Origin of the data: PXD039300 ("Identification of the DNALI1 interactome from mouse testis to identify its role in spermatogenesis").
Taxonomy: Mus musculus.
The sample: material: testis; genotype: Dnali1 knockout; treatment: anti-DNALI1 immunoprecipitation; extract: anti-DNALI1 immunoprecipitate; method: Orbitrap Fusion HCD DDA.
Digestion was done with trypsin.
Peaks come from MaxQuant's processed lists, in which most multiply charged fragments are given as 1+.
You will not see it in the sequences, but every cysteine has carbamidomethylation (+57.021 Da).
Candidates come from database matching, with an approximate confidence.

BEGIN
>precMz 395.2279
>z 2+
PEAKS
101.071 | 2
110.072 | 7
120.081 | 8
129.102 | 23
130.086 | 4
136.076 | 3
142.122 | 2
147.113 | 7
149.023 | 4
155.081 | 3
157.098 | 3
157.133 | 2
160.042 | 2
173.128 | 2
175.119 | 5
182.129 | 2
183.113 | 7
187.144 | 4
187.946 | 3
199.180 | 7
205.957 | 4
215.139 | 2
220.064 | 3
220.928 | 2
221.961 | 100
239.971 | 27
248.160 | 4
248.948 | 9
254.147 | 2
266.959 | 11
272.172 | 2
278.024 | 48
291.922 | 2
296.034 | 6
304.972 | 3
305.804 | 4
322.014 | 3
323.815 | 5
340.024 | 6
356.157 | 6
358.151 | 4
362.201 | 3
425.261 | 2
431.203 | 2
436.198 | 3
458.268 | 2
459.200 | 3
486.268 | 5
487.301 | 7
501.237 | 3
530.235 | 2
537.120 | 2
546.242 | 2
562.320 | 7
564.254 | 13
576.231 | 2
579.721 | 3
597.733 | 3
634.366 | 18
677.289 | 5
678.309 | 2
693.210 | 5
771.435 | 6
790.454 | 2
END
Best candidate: KGLEGTGK (85%); or none of these (15%)
Modifications: none; Elemental formula: C33H60N10O12; Calculated monoisotopic mass: 788.4392 Da; Precursor error: +2.6 ppm; Intensity explained: 8%; Protein's organism: Mus musculus; Observed mass: 788.441 Da; Order not fixed by the main ion series: K1-E4, G5-G7
Peak labels:
| m/z | ion |
|---|---|
| 147.113 | y1 +K |
| 362.201 | y4 +GTG |
| 129.102 | y1-H2O |
| 130.086 | y1-NH3 |